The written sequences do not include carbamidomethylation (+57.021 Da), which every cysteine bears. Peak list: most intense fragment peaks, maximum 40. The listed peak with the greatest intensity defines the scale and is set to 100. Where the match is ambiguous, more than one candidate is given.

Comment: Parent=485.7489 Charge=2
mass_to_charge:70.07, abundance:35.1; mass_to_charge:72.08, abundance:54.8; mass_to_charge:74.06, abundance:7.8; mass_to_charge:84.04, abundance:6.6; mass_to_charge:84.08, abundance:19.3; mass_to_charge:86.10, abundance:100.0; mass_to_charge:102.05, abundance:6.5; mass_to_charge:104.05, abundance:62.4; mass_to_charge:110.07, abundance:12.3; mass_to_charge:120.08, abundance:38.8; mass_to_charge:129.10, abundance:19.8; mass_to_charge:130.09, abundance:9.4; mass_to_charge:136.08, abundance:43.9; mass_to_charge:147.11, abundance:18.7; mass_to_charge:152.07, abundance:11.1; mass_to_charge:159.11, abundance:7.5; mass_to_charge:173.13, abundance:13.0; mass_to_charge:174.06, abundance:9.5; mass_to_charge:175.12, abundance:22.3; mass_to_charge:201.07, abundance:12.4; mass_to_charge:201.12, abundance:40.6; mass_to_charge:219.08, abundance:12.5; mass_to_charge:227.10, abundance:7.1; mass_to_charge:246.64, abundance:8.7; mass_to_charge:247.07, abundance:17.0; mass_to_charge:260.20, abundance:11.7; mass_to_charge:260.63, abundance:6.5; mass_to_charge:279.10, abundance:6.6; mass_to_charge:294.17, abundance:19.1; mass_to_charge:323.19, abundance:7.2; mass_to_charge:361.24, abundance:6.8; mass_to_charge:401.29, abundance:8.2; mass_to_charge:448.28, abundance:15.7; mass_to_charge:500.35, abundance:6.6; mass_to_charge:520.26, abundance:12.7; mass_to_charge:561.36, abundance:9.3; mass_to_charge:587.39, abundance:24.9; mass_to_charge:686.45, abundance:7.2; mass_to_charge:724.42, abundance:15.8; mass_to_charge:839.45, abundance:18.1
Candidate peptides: {"MDYLSTLK": "near certain, 99%"}
Modifications: none
Molecular formula: C43H71N9O14S
Theoretical neutral mass: 969.4841 Da
Precursor mass error: -0.9 ppm
Intensity explained: 58%
Backbone bonds with an ion: 7 of 7
Measured neutral mass: 969.483 Da
What each peak is: 74.06 = imm T; 84.08 = imm K-NH3; 86.10 = imm L/I; 104.05 = imm M; 129.10 = y1-H2O; 130.09 = y1-NH3; 136.08 = imm Y; 147.11 = y1; 173.13 = int. LS-CO; 201.12 = int. LS; 219.08 = a2; 247.07 = b2; 260.20 = y2; 279.10 = int. DY; 361.24 = y3; 448.28 = y4; 561.36 = y5; 724.42 = y6; 839.45 = y7

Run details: Cleavage enzyme: trypsin.